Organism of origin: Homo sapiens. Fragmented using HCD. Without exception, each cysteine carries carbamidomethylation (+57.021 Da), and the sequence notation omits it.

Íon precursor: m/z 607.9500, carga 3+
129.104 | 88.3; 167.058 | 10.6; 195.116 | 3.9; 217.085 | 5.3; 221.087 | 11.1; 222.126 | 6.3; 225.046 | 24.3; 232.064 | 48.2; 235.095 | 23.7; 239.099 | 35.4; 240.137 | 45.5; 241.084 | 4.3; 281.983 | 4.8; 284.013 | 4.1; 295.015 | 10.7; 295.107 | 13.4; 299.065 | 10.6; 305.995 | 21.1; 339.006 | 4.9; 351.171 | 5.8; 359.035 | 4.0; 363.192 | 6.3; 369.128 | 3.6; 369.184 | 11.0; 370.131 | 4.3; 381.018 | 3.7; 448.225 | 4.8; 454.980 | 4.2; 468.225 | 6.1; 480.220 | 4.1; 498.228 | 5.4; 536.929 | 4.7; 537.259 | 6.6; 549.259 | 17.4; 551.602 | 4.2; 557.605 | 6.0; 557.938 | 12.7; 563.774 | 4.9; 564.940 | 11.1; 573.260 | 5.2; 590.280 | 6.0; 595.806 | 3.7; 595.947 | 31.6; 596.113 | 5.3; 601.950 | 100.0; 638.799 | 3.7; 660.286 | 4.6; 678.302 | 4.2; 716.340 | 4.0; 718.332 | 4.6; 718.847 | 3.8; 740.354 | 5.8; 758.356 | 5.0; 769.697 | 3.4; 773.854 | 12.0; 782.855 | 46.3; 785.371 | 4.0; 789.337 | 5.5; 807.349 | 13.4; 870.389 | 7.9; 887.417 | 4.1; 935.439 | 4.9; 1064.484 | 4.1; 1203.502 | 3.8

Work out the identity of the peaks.
217.085,y2-H2O
235.095,y2
240.137,b2-H2O
363.192,y3
369.184,b3-H2O
468.225,y8^2+
498.228,b4-H2O
549.259,y5
563.774,b9-H2O^2+
564.940,y14^3+
601.950,precursor-H2O^3+
660.286,y6-H2O
678.302,y6
718.332,y12^2+
740.354,b6-H2O
758.356,b6
773.854,y13-H2O^2+
782.855,y13^2+
785.371,b13-H2O^2+
789.337,y7-H2O
807.349,y7
870.389,b7-NH3
887.417,b7
935.439,y8
1064.484,y9

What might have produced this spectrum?
EKEEELEKEEGEKTD
Confidence: very strong
Other candidates: none found